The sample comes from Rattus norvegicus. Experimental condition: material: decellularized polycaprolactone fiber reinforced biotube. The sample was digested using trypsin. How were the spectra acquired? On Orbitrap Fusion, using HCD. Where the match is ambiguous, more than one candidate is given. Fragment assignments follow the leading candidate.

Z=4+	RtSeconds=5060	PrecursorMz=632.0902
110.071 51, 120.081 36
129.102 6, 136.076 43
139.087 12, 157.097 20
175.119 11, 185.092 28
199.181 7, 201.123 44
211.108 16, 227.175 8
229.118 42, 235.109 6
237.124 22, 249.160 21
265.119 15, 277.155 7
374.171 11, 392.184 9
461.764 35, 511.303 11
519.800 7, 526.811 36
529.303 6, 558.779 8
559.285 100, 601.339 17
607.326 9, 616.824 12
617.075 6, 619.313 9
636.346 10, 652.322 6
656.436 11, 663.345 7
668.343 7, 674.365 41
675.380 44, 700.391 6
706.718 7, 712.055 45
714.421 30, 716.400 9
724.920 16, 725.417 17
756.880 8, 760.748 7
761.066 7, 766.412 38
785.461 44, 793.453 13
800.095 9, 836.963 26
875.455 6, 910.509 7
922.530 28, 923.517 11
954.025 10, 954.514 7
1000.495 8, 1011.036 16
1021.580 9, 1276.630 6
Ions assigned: imm H = 110.071, imm F = 120.081, internal-VG-CO = 129.102, imm Y = 136.076, internal-VG = 157.097, y_1 = 175.119, a_2 = 201.123, b_2-H2O = 211.108, b_2 = 229.118, internal-SF = 235.109, internal-TY-CO = 237.124, internal-YL-CO = 249.160, internal-TY = 265.119, internal-YL = 277.155, b_3-H2O = 374.171, b_3 = 392.184, y_8²⁺ = 461.764, y_9²⁺ = 511.303, y_15³⁺ = 529.303, y_5 = 601.339, y_17³⁺ = 607.326, b_5 = 619.313, y_18³⁺ = 636.346, y_19³⁺ = 674.365, y_13²⁺ = 675.380, y_20³⁺ = 712.055, y_6 = 714.421, y_14-NH3²⁺ = 716.400, y_14²⁺ = 724.920, y_14²⁺ isotope = 725.417, y_21³⁺ = 766.412, y_7 = 785.461, y_15²⁺ = 793.453, y_22³⁺ = 800.095, y_16²⁺ = 836.963, y_17²⁺ = 910.509, y_8 = 922.530, y_18²⁺ = 954.025, y_19²⁺ = 1011.036, y_9 = 1021.580
Interpretation: [Delta:H(2)C(2)]-TTYLNSFSHVGTGIVHAINNVVR (confidence 70%)
Neutral mass: 2524.332 Da